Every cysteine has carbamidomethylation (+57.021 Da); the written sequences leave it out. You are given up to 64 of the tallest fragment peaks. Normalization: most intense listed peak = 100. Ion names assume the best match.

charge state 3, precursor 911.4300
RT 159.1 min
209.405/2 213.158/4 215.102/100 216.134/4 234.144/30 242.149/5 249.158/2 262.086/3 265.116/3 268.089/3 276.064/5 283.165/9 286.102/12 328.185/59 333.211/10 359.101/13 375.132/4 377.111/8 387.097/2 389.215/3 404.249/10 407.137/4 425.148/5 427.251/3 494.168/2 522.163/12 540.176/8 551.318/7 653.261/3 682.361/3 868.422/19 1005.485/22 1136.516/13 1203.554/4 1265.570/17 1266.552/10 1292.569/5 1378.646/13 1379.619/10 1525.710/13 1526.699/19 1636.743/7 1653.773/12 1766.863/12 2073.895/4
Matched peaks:
215.10	b2
328.19	b3
234.14	y2
1005.49	y9
868.42	y8
1265.57	y11
1525.71	y13
1136.52	y10
359.10	DCT-H2O internal
1378.65	y12
1653.77	y14
1766.86	y15
333.21	y3
404.25	y4
540.18	DCTY internal
377.11	DCT internal
1636.74	y14-NH3
551.32	y5
425.15	CTY internal
242.15	LQ internal
276.06	DC internal
213.16	VL internal
216.13	y2-H2O
375.13	VDC internal
407.14	CTY-H2O internal
427.25	b4
262.09	CT internal
682.36	y6
389.22	LQF internal
265.12	TY internal
First choice: DVLVDCTYLQFLEMHGEMFAVSK
Match probability: 99%
Modified residues: only the fixed ones
Formula: C122H186N28O37S3
Theoretical neutral mass: 2731.2696 Da
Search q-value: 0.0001
Neutral mass: 2731.268 Da
Order not shown by the fragments: D1-V2, D5-Y8, G16-E17, S22-K23

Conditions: Cleavage enzyme: trypsin. Acquired on Q Exactive Plus.